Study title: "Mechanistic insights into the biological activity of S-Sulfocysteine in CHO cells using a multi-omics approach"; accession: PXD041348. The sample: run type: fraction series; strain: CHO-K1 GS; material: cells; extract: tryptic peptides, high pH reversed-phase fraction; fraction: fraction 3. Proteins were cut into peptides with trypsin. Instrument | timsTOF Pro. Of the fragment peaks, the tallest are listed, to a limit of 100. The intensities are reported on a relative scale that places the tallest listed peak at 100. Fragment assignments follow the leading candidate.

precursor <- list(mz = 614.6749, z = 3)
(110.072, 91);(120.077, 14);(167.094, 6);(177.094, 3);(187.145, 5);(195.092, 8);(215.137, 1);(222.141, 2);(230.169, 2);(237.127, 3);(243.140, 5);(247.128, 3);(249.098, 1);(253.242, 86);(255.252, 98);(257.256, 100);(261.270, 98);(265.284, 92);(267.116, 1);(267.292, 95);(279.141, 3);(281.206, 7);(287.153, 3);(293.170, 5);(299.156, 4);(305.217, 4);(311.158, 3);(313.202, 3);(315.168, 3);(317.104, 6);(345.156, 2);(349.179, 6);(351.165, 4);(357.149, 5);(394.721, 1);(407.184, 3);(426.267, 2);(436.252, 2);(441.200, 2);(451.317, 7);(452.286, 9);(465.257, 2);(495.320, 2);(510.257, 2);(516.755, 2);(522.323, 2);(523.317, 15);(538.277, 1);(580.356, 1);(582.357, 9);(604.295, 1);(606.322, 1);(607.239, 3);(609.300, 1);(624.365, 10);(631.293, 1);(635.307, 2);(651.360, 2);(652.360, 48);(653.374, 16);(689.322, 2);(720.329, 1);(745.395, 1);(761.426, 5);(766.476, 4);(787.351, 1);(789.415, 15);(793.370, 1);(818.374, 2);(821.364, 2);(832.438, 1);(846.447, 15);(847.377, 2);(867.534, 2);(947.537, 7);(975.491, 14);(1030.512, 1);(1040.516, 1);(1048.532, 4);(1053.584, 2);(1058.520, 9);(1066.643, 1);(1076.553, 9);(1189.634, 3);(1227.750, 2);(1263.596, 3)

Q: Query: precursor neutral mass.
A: Computed: 1841.003 Da. Method: (m/z − 1.00728) × 3.

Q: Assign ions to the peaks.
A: y1 = 451.32, y2 = 582.36, y4 = 766.48, y5 = 867.53, y7 = 1053.58, b1 = 452.29, b2 = 523.32, b3 = 652.36, b4 = 789.42, b5 = 846.45, b6 = 975.49, b7 = 1076.55, b8 = 1189.63, b7-H2O = 1058.52, a2 = 495.32, a3 = 624.37, a4 = 761.43, a7 = 1048.53, imm. H = 110.07

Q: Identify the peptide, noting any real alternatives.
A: [TMTpro]-FAEHGETLAMK[TMTpro] [0.99]

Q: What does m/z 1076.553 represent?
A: The peak at m/z 1076.553 is b7: the first 7 residues (FAEHGET), charge 1+.